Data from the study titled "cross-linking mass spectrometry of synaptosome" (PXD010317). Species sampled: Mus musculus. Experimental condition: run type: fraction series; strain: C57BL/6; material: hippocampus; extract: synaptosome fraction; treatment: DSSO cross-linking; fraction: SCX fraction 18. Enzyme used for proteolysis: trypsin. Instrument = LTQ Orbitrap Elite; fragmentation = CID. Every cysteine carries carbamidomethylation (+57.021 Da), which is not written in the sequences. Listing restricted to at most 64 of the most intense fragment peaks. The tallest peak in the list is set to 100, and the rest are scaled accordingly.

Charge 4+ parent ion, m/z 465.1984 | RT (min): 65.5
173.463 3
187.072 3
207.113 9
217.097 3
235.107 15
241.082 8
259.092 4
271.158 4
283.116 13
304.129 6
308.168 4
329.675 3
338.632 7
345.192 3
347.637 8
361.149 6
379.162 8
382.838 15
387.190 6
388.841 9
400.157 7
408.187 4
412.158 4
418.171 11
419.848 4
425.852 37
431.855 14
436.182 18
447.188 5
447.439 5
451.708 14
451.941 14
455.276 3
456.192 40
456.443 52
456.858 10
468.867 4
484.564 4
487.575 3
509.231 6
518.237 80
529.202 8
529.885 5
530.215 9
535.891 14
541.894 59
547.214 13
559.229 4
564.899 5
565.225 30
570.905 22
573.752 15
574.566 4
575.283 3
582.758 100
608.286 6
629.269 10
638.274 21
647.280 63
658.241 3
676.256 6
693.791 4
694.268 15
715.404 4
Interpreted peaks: 329.68 -> y5++ | 387.19 -> y6++ | 518.24 -> y8++ | 582.76 -> y9++ | 388.84 -> y9+++ | 647.28 -> y10++ | 431.86 -> y10+++ | 541.89 -> y14+++ | 570.91 -> y15+++ | 235.11 -> b2+ | 379.16 -> b4+ | 436.18 -> b5+ | 565.23 -> b6+ | 694.27 -> b7+ | 509.23 -> y8-H2O++ | 573.75 -> y9-H2O++ | 638.27 -> y10-H2O++ | 217.10 -> b2-H2O+ | 304.13 -> b3-H2O+ | 361.15 -> b4-H2O+ | 418.17 -> b5-H2O+ | 547.21 -> b6-H2O+ | 676.26 -> b7-H2O+ | 207.11 -> a2+ | 408.19 -> a5+ | 187.07 -> internal GE | 241.08 -> internal EE-H2O | 259.09 -> internal EE
Peptide: FSSGGEEEDFDRSMHK (firm)
Chemical formula: C77H112N22O30S | Calculated mass: 1856.7635 Da | Mass error: +0.5 ppm | Share of listed intensity explained: 62% | Bond coverage: 9 of 15 | Protein: Actin-binding LIM protein 3 (Ablim3, Q69ZX8) | Residues: 501-516 | Protein's organism: Mus musculus | Residues the ladder does not order: S3-G4, D9-F10, R12-K16